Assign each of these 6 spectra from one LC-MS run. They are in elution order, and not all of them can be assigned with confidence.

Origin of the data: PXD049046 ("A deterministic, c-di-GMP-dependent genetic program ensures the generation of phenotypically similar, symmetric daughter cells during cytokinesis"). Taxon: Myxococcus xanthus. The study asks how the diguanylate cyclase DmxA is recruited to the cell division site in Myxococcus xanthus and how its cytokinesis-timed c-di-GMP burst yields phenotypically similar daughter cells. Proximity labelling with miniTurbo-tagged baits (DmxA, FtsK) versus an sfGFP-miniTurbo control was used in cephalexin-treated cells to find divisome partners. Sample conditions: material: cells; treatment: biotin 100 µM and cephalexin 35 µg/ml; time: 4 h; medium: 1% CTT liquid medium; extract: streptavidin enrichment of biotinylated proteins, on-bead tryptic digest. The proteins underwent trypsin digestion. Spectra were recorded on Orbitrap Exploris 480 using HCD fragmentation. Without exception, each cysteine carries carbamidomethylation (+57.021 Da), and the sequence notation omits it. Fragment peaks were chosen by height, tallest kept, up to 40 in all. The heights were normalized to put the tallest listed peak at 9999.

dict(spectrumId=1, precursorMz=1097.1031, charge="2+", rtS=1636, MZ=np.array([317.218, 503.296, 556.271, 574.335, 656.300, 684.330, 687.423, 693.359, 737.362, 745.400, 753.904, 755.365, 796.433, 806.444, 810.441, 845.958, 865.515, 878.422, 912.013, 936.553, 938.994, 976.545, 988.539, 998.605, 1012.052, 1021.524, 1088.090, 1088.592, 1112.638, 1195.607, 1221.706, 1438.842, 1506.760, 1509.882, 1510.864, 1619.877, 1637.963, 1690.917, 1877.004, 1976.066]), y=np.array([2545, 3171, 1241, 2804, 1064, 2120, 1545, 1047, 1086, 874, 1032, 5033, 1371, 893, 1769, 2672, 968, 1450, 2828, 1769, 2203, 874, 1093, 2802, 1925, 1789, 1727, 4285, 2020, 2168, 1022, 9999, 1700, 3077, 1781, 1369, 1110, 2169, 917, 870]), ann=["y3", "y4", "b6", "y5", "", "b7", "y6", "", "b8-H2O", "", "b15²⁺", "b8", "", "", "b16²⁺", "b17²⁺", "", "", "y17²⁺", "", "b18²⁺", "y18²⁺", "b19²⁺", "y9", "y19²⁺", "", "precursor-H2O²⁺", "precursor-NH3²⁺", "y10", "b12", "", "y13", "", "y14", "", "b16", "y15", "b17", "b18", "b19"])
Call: VAAEGQQAPTKNPTLLAWVAK [0.99]

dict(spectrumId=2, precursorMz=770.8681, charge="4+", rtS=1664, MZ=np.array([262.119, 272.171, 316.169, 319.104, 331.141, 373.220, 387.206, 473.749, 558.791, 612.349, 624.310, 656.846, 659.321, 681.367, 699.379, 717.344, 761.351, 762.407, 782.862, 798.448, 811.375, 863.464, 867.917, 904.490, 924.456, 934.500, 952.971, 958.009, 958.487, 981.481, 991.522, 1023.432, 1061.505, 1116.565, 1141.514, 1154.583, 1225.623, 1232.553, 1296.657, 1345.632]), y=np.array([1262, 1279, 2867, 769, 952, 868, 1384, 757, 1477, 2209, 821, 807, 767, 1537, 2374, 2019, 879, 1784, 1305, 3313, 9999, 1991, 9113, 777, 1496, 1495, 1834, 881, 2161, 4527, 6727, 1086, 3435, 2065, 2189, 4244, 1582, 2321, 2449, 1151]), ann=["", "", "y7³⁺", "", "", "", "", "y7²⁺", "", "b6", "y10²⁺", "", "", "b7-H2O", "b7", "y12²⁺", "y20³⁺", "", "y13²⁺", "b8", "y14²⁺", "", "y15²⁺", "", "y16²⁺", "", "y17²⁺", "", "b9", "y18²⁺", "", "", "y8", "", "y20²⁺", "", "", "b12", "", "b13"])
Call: VRDAGISVCCGGIIGMGESVDDRCNLLR at M+1 [0.99]

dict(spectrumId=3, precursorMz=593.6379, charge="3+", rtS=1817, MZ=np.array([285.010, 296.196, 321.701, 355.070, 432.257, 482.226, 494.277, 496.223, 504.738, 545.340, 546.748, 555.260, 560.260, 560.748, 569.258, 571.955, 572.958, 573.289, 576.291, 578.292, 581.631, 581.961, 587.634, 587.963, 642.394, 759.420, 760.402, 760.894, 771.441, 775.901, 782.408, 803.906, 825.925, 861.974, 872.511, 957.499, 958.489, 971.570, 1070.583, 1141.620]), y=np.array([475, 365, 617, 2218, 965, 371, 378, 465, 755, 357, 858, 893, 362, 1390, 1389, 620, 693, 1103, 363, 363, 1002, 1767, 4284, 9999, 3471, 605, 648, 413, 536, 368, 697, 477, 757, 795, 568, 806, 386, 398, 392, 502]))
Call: not identified

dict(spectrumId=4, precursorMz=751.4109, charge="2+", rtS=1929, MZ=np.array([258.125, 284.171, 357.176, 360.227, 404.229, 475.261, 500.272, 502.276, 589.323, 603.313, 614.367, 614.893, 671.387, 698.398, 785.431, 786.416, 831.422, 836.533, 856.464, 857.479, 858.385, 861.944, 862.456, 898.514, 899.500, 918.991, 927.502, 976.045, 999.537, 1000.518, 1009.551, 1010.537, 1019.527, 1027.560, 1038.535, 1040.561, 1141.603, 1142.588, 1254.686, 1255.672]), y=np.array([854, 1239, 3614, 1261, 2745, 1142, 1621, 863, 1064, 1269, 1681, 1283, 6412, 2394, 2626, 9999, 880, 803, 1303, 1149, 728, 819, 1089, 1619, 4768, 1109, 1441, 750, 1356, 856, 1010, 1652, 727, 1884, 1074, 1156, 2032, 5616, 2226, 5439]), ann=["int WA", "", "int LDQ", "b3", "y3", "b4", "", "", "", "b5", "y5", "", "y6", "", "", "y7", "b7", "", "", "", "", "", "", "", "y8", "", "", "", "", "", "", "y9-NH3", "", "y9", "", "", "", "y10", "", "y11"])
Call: FVLDQIN[Deamidated]GPLWAK [0.90]

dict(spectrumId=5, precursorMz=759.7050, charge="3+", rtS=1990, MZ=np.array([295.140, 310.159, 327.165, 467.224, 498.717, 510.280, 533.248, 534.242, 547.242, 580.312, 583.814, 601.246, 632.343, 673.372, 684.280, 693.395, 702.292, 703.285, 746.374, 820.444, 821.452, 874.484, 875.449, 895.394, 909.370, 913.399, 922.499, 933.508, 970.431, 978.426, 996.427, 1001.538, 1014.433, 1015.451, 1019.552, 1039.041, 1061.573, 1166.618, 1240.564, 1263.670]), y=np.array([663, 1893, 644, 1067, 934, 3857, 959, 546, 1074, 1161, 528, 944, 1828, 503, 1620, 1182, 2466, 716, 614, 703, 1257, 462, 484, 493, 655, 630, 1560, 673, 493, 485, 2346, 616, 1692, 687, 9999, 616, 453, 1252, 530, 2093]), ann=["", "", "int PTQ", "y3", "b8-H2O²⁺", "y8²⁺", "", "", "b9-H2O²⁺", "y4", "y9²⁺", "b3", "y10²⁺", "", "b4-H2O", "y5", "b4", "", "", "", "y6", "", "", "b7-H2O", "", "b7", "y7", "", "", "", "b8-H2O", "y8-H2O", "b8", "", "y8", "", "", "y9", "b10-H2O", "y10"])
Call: MDK[Biotin]TPGGTPFPTQLLYER [0.85]; alternatively another sequence or form [0.15]

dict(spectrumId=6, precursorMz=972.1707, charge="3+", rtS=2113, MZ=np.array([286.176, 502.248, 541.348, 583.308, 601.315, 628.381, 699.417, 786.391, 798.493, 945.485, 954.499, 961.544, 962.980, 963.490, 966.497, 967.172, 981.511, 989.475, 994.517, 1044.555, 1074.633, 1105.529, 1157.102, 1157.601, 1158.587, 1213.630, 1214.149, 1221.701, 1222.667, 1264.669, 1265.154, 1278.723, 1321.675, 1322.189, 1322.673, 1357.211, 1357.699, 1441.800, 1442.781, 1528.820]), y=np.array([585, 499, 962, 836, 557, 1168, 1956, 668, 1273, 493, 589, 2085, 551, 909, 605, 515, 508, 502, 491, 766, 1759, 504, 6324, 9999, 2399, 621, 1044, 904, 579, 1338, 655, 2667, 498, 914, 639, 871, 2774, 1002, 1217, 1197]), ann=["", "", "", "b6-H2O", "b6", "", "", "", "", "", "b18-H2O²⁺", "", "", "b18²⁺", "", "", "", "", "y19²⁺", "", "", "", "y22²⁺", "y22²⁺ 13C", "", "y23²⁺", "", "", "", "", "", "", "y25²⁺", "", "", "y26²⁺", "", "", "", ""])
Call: TVADTLPEVVNAIRGPYEEDLAVGTGAR at M+1 [0.60]; alternatively another sequence or form [0.40]